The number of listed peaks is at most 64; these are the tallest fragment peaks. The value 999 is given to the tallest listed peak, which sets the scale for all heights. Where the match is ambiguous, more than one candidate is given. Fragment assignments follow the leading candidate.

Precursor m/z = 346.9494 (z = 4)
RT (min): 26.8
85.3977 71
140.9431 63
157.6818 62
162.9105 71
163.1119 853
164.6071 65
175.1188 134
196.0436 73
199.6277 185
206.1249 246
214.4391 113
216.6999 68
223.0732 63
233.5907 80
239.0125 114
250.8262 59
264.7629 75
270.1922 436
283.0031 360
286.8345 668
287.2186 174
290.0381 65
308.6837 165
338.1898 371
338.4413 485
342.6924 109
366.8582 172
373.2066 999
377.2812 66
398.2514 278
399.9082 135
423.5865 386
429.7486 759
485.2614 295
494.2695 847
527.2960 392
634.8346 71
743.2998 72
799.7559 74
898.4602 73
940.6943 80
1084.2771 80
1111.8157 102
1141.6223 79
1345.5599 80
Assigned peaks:
- y1, 175.12
- y3+++, 163.11
- y4++, 308.68
- y4+++, 206.12
- y5++, 373.21
- y6++, 429.75
- y6+++, 286.83
- y7++, 494.27
- b2, 270.19
- b3, 398.25
- b3++, 199.63
- b4, 527.30
- b7, 898.46
- y7-H2O++, 485.26
- p-NH3++++, 342.69
Candidates:
* RIQELEERRR	almost certain
Modifications: none
Elemental formula: C56H101N23O18
Calculated monoisotopic mass: 1383.7695 Da
Matched intensity: 63%
Bond coverage: 7 of 9
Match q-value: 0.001
From protein: EP300-interacting inhibitor of differentiation 2 (EID2, Q8N6I1)
Residues: 170-179
Species: Homo sapiens
Neutral mass: 1383.768 Da
Residues whose order the peaks leave open: R1-I2

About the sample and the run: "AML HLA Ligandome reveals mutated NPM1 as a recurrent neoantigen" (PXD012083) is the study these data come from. The sample was sourced from Homo sapiens. Experimental condition: material: peripheral blood mononuclear cells; clinical group: acute myeloid leukemia; extract: HLA-bound peptides (immunoprecipitation). The peptides under study were measured in the absence of a protease digestion step. The technique used to fragment the peptides was CID.